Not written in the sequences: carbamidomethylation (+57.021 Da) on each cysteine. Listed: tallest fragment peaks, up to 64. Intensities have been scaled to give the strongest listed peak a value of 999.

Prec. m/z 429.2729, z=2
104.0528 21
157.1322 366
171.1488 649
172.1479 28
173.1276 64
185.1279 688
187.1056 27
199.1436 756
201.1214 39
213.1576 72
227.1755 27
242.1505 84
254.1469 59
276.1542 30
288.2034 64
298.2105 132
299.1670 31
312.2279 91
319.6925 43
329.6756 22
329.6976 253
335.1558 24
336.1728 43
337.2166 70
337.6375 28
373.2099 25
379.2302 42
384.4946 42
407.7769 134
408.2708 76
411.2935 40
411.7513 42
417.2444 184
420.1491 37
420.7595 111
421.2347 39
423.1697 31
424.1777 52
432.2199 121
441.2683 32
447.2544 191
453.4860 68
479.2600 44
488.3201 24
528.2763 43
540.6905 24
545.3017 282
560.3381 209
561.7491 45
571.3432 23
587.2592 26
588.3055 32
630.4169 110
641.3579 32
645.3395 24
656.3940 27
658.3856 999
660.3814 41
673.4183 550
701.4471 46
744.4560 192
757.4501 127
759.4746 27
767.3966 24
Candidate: LALIKEK[Carbamyl] [low, 45%]; LALIK[Carbamyl]EK [very low, 30%]; IALIK[Carbamyl]EK [very low, 10%]
Labelled peaks for the first candidate:
* 185.13 = b2
* 673.42 = y5
* 157.13 = a2
* 560.34 = y4
* 744.46 = y6
* 447.25 = y3
* 298.21 = b3
* 420.76 = precursor-NH3^2+
* 337.22 = y5^2+
* 411.29 = b4
* 656.39 = y5-NH3

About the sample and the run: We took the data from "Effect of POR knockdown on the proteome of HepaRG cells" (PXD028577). Source species: Homo sapiens. enzyme=trypsin. Recorded on 6550 iFunnel Q-TOF LC/MS.